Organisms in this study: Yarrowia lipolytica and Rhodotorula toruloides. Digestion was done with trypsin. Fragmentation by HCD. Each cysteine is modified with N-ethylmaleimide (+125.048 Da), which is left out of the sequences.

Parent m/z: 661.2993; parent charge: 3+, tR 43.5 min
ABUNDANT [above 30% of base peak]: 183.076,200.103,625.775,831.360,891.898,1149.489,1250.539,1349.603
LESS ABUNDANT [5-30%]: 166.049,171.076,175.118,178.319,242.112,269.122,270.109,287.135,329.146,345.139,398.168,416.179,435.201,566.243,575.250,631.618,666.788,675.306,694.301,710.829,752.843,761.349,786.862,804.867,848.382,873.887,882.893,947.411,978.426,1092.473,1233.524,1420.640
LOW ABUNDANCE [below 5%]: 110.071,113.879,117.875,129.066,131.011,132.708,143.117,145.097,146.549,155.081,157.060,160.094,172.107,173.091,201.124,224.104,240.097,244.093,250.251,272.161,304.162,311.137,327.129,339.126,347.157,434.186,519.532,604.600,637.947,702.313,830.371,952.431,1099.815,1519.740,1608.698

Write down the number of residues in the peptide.
Number of residues: 18.

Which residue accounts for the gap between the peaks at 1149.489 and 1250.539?
The two peaks differ by 101.050; this matches threonine (T), residue mass 101.048.

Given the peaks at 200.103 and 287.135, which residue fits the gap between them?
Taking the difference yields 87.032, in agreement with serine (S), residue mass 87.032.

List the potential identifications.
1. AQSSSTAVTGNFHQMMER [0.99]

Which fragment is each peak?
y1+ 175.118, y2+ 304.162, y3+ 435.201, y4+ 566.243, y5+ 694.301, y6+ 831.360, y6++ 416.179, y7+ 978.426, y8+ 1092.473, y9+ 1149.489, y9++ 575.250, y10+ 1250.539, y10++ 625.775, y11+ 1349.603, y11++ 675.306, y12+ 1420.640, y12++ 710.829, y13++ 761.349, y14++ 804.867, y15++ 848.382, y16++ 891.898, b2+ 200.103, b3+ 287.135, y10-NH3+ 1233.524, y11-NH3++ 666.788, y12-NH3++ 702.313, y13-NH3++ 752.843, y16-H2O++ 882.893, y17-NH3++ 947.411, b2-NH3+ 183.076, b3-H2O+ 269.122, b3-NH3+ 270.109, a2+ 172.107, TA-CO internal 145.097, TA-H2O internal 155.081, TA internal 173.091, VT internal 201.124, TAV internal 272.161, SSTA internal 347.157, imm(H) 110.071

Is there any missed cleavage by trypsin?
Missed cleavages: none.

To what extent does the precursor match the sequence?
The computed m/z is 661.3000; the error is therefore -1.1 ppm.

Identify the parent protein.
FGENESH: predicted gene_10.329 protein (FGENESH: predicted gene_10.329, A0A061AEE2, Rhodotorula toruloides), residues 133 to 150.